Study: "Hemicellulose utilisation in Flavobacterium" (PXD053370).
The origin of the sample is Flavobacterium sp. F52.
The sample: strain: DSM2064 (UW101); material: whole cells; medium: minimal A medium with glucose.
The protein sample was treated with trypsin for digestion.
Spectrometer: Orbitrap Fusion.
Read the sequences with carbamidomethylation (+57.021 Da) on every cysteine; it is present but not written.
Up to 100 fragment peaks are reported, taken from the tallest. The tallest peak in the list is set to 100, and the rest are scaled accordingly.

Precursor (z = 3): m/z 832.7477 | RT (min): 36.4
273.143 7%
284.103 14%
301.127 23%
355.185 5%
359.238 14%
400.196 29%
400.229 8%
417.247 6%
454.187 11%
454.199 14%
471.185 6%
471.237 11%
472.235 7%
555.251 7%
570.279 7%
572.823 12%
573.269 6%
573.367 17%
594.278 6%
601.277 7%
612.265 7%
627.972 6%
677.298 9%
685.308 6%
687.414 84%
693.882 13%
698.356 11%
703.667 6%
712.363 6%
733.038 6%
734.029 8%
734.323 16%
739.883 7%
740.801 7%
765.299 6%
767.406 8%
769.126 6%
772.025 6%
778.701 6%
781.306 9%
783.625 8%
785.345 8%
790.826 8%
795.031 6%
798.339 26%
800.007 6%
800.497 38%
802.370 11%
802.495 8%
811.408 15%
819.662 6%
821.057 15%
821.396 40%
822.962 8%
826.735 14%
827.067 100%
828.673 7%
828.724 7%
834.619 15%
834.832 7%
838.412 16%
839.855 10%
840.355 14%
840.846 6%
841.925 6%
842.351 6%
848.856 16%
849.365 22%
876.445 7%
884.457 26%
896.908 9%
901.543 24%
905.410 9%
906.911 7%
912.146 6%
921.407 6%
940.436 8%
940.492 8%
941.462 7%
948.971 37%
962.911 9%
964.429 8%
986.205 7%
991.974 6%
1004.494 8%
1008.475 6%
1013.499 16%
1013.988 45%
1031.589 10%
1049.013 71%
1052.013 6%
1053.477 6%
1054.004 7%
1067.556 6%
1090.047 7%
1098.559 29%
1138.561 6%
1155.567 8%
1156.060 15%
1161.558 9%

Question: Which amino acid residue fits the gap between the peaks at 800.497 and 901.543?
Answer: Between the peaks lies a gap of 101.046, matching threonine (T), for which the residue mass is 101.048.

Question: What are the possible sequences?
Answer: WNVAEESFM[Oxidation]KNNETINTLALR, very likely

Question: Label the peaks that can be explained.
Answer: [(359.24, "y3 +ALR"), (573.37, "y5 +TL"), (687.41, "y6 +N"), (800.50, "y7 +I"), (901.54, "y8 +T"), (572.82, "y10++ +NE"), (693.88, "y12++ +KN"), (767.41, "y13++ +M[Oxidation]"), (884.46, "y15++ +SF"), (948.97, "y16++ +E"), (1013.50, "y17++ +E"), (1049.01, "y18++ +A"), (1098.56, "y19++ +V"), (1155.57, "y20++ +N"), (301.13, "b2 +WN"), (400.20, "b3 +V"), (471.24, "b4 +A"), (798.34, "b13++"), (848.86, "b14++ +T"), (905.41, "b15++ +I"), (1161.56, "b20++"), (1004.49, "y17-H2O++"), (1090.05, "y19-NH3++"), (284.10, "b2-NH3"), (839.86, "b14-H2O++"), (840.36, "b14-NH3++"), (896.91, "b15-NH3++"), (811.41, "prec-CH4SO+++"), (826.74, "prec-H2O+++"), (827.07, "prec-NH3+++"), (849.37, "b14++ 13C"), (1156.06, "y20++ 13C")]